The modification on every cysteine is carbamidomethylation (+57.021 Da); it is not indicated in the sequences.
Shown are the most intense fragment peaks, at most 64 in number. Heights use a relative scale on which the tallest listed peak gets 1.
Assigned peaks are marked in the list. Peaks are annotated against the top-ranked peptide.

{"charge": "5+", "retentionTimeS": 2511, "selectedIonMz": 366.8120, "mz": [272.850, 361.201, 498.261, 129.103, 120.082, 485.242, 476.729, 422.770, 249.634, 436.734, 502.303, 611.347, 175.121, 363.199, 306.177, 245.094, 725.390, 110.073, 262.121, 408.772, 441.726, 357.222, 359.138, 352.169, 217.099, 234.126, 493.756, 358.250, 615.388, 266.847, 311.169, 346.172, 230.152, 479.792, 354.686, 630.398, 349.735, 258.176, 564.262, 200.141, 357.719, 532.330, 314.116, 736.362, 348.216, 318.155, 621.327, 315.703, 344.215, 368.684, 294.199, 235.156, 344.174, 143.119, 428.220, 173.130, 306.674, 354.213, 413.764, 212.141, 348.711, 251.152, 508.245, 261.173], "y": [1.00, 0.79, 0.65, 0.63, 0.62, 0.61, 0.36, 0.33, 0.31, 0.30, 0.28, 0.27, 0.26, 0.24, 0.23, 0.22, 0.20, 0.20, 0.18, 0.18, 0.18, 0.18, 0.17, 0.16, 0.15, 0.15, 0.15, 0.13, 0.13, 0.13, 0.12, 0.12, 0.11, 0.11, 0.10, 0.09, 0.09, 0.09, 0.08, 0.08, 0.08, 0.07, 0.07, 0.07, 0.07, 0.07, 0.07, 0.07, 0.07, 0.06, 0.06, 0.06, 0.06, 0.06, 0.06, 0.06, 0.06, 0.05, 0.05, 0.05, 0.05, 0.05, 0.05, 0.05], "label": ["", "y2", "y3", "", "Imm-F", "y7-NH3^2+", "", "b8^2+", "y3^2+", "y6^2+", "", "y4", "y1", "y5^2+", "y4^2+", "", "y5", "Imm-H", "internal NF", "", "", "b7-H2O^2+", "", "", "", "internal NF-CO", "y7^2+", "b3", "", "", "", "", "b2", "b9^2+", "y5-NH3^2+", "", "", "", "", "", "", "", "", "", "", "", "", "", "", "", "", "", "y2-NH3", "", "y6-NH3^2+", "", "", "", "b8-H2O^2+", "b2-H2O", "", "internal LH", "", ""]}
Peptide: TKKKSTGLNFNLHWR
Match confidence: 99%
Elemental formula: C83H132N26O21; Precursor error: +9.6 ppm; Share of listed intensity explained: 54%; Bonds covered: 9 of 14; Measured neutral mass: 1829.024 Da; Stretches of unproven order: T1-K2, K4-L8

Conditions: The sample analysed here came from Homo sapiens. Digestion protease: trypsin. The technique used to fragment the peptides was HCD.